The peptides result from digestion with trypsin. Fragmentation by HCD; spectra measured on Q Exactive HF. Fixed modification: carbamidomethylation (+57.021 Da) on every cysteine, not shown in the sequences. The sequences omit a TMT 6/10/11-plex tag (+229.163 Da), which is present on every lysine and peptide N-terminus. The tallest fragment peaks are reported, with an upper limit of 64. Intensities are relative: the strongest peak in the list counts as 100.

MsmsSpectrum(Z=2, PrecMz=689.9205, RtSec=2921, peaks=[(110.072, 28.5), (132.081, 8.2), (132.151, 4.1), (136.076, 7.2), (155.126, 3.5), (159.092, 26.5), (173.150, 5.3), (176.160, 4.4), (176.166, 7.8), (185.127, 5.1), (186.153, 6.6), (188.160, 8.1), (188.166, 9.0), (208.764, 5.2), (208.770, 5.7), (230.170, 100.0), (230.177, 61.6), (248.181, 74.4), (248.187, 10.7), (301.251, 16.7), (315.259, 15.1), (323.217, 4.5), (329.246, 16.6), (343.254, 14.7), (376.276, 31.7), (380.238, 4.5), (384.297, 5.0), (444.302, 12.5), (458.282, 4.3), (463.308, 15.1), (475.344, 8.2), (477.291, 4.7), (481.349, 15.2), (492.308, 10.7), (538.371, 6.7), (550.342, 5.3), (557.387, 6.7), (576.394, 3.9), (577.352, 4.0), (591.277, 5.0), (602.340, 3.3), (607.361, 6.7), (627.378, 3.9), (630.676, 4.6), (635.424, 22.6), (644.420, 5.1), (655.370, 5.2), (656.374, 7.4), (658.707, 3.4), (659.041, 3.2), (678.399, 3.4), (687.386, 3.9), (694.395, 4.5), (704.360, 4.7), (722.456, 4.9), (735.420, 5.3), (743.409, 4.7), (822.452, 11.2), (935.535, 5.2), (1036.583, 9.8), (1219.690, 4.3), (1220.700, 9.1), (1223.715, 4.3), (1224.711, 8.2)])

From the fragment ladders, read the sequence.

Precursor m/z 689.9205 at 2+ works out to 1377.826 Da neutral mass.

y ions, from the C-terminus, starting at water plus a proton (19.018):
y1 376.276: +357.258 = K(+229.16)
y2 463.308: +87.032 = S
y3 577.352: +114.044 = N
y4 678.399: +101.047 = T
y5 735.420: +57.021 = G
y6 822.452: +87.032 = S
y7 935.535: +113.083 = L/I
y8 1036.583: +101.048 = T
From the last y ion up to MH+: 342.25 = L/I with the terminal +229.16

b ions read from the N-terminal end; the starting point is a proton (1.007):
b1 343.254: +342.247 = L/I with the terminal +229.16
b2 444.302: +101.048 = T
b3 557.387: +113.085 = L/I
b4 644.420: +87.033 = S

Matched to ITLSGTNSK, 1377.823 Da calc. The masses do not tell L from I, so that choice is not read from the ladders.

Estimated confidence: 99%
Annotation: 230.170 whole tag, 315.259 a1+, 343.254 b1+, 376.276 y1+, 444.302 b2+, 463.308 y2+, 557.387 b3+, 577.352 y3+, 644.420 b4+, 678.399 y4+, 735.420 y5+, 822.452 y6+, 935.535 y7+, 1036.583 y8+